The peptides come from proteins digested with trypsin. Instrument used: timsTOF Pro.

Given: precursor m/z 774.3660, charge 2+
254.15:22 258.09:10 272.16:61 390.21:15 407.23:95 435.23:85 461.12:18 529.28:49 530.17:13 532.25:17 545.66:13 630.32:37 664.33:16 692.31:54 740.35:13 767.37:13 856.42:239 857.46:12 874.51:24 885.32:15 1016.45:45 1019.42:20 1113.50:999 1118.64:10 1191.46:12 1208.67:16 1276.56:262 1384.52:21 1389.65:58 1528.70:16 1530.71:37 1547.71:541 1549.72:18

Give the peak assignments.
{"y(4)": 529.28, "y(5)": 630.32, "y(7)": 856.42, "y(8)": 1016.45, "y(9)": 1113.50, "y(10)": 1276.56, "y(11)": 1389.65, "b(3)": 272.16, "b(4)": 435.23, "b(6)": 692.31, "b(3)-18": 254.15, "a(4)": 407.23, "precursor": 1547.71, "internal-PC(cam)": 258.09}

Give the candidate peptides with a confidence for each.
{"ASLYPC(cam)PETPQER": "very high"}

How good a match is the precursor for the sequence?
The mass error is +5.7 ppm, as the calculated m/z is 774.3616.

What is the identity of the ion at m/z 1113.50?
That peak, m/z 1113.50, is y(9): the last 9 residues (PCPETPQER), charge 1+.

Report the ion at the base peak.
The m/z 1113.50 peak is y(9), meaning the last 9 residues (PCPETPQER), charge 1+.